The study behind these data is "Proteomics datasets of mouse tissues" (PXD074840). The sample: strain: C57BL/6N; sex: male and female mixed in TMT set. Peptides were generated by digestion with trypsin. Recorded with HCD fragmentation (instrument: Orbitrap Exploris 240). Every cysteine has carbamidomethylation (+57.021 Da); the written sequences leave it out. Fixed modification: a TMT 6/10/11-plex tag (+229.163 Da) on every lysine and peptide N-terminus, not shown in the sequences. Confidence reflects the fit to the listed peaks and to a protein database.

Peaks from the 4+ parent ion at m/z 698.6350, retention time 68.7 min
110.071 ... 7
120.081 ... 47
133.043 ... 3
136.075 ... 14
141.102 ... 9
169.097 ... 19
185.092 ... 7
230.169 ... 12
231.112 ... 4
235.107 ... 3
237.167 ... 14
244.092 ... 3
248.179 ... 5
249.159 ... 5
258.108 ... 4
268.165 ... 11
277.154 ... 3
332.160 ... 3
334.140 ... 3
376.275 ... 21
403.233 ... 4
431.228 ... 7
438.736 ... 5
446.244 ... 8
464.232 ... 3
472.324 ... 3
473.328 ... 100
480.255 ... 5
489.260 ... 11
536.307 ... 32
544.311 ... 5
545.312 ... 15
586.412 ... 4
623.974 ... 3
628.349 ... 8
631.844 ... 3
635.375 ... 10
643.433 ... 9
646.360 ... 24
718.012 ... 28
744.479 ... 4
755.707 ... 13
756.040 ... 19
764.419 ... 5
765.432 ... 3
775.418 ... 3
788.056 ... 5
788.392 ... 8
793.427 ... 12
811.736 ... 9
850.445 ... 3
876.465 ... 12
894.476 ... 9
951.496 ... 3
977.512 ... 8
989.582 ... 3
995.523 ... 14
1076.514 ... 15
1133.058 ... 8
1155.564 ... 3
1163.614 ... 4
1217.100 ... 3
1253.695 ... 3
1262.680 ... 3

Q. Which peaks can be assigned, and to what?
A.
* 473.328 = y2
* 120.081 = imm(F)
* 646.360 = b4
* 376.275 = y1
* 169.097 = int PA
* 545.312 = b3
* 237.167 = y2++
* 995.523 = b7
* 136.075 = imm(Y)
* 876.465 = b6-H2O
* 793.427 = b5
* 230.169 = intact tag
* 268.165 = int PAV
* 643.433 = y4
* 141.102 = int PA-CO
* 894.476 = b6
* 977.512 = b7-H2O
* 446.244 = b2
* 628.349 = b4-H2O
* 431.228 = int PAVY
* 249.159 = int YI-CO
* 544.311 = int PAVYI
* 586.412 = y3
* 1163.614 = b9
* 744.479 = y5
* 1262.680 = b10
* 775.418 = b5-H2O
* 765.432 = a5
* 1253.695 = y10
* 277.154 = int YI
* 989.582 = y8

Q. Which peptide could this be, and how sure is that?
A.
  SEVTFTTPAVYIYTSGTTGLPK (0.99)

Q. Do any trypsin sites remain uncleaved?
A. Count: 0.

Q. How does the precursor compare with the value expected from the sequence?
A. The theoretical m/z is 698.6347, which gives an error of +0.4 ppm.